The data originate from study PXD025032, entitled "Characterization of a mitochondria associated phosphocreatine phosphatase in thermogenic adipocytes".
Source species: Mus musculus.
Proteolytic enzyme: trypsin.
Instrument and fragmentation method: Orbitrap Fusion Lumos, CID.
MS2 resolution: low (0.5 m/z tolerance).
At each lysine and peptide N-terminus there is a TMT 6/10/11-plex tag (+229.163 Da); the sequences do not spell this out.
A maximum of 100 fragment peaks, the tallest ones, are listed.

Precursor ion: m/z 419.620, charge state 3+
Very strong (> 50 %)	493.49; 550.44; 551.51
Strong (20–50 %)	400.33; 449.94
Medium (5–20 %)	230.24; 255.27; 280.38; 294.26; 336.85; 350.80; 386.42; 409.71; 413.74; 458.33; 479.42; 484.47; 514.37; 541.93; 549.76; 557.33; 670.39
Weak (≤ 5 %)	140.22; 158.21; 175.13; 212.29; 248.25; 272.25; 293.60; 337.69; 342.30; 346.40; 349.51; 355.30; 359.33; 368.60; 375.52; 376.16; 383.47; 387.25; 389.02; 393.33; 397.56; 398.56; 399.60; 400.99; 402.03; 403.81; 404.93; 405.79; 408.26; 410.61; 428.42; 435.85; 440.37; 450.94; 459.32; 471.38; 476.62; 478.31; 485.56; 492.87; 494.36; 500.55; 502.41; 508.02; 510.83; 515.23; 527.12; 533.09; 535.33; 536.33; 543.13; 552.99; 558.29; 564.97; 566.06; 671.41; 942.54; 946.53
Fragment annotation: 175.13 y1 +R, 272.25 y2 +P, 359.33 y3 +S, 458.33 y4 +V, 557.33 y5 +V, 670.39 y6 +L, 294.26 b1++ +K, 350.80 b2++ +L, 400.33 b3++ +V, 449.94 b4++ +V, 493.49 b5++ +S, 541.93 b6++ +P, 255.27 y2-NH3, 484.47 b5-H2O++, 413.74 precursor-H2O+++, 459.32 y4 13C, 558.29 y5 13C, 671.41 y6 13C
First choice: KLVVSPR (very strong)
Formula: C52[13C]8H107N13[15N]2O13 | Calculated monoisotopic mass: 1255.8382 Da | Share of listed intensity explained: 37% | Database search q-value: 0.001 | Measured neutral mass: 1255.838 Da | Residues whose order the peaks leave open: none